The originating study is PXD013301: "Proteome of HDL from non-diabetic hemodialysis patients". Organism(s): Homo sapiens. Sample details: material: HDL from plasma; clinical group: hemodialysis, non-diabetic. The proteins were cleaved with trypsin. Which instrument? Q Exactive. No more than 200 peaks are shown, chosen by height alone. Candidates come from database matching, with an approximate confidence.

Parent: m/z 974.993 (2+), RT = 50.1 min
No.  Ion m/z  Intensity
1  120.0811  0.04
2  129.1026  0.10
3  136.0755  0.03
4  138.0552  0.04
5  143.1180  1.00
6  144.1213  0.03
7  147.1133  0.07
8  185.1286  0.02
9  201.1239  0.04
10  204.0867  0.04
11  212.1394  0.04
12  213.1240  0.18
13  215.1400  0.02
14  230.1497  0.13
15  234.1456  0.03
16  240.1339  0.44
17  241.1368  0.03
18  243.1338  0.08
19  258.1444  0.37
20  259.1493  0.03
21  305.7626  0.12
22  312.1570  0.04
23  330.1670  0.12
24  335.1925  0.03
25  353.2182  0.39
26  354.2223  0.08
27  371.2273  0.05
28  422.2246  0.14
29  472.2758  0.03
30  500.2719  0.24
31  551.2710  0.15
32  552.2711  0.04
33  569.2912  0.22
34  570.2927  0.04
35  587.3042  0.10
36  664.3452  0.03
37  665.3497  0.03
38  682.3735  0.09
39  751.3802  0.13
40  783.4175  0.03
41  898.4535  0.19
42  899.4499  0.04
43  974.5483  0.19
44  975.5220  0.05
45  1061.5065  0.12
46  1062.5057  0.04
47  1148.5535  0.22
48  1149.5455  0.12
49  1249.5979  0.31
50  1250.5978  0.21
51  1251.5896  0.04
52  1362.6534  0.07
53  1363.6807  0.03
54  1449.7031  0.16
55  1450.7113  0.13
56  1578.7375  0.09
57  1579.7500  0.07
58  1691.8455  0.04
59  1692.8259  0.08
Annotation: 120.0811 immonium F, 129.1026 y1-H2O, 136.0755 immonium Y, 143.1180 a1, 144.1213 a1 isotope, 147.1133 y1, 201.1239 int(SL), 215.1400 int(LT), 230.1497 a2, 240.1339 b2-H2O, 241.1368 b2-H2O isotope, 243.1338 int(LE), 258.1444 b2, 259.1493 b2 isotope, 312.1570 int(SLE-H2O), 330.1670 int(SLE), 335.1925 y3, 353.2182 b3-H2O, 354.2223 b3-H2O isotope, 371.2273 b3, 422.2246 y4, 472.2758 a4, 500.2719 b4, 551.2710 y5, 552.2711 y5 isotope, 569.2912 b5-H2O, 570.2927 b5-H2O isotope, 587.3042 b5, 664.3452 y6, 665.3497 y6 isotope, 682.3735 b6-H2O, 751.3802 y7, 783.4175 b7-H2O, 898.4535 y8, 899.4499 y8 isotope, 1061.5065 y9, 1062.5057 y9 isotope, 1148.5535 y10, 1249.5979 y11, 1250.5978 y11 isotope, 1362.6534 y12, 1449.7031 y13, 1450.7113 y13 isotope, 1578.7375 y14, 1579.7500 y14 isotope, 1691.8455 y15
Plausible peptides: {"[+57.0215]-LSLESLTSYFSIESSTK": "70%"}